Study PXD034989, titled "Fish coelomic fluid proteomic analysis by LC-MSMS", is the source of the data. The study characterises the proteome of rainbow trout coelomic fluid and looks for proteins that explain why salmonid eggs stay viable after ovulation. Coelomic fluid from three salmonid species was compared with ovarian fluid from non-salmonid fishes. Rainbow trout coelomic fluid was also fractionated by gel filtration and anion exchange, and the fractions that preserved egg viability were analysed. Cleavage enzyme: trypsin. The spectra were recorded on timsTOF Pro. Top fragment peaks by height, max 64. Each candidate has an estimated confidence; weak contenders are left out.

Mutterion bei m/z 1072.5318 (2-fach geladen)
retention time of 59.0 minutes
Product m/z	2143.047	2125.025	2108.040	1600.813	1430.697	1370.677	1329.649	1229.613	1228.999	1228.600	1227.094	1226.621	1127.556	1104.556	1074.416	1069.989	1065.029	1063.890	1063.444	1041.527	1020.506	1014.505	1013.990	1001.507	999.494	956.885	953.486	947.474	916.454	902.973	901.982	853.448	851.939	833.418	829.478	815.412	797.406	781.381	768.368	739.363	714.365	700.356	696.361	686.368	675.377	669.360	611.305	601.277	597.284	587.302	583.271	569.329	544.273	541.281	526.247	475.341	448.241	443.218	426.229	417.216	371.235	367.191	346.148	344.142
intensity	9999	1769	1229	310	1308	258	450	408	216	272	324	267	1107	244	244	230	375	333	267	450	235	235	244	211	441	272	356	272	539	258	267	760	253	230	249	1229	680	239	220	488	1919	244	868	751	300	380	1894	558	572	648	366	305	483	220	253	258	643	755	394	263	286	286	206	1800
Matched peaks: [(448.241, "y4"), (611.305, "y5"), (739.363, "y6"), (953.486, "y8"), (1127.556, "y10"), (1228.600, "y11"), (1329.649, "y12"), (1430.697, "y13"), (1600.813, "y15"), (344.142, "b3"), (443.218, "b4"), (601.277, "b6"), (714.365, "b7"), (815.412, "b8"), (916.454, "b9"), (1104.556, "b11"), (1013.990, "y19-H2O^2"), (1014.505, "y19-NH3^2"), (526.247, "b5-H2O"), (583.271, "b6-H2O"), (696.361, "b7-H2O"), (797.406, "b8-H2O"), (999.494, "b10-H2O"), (686.368, "a7"), (1229.613, "y11 iso1")]
Proposed peptide: VDEVTGLTTTSSTLQYTAEK, 99%
Modified residues: none
Chemical formula: C91H150N22O37
Mass error: -1.9 ppm
Share of listed intensity explained: 43%
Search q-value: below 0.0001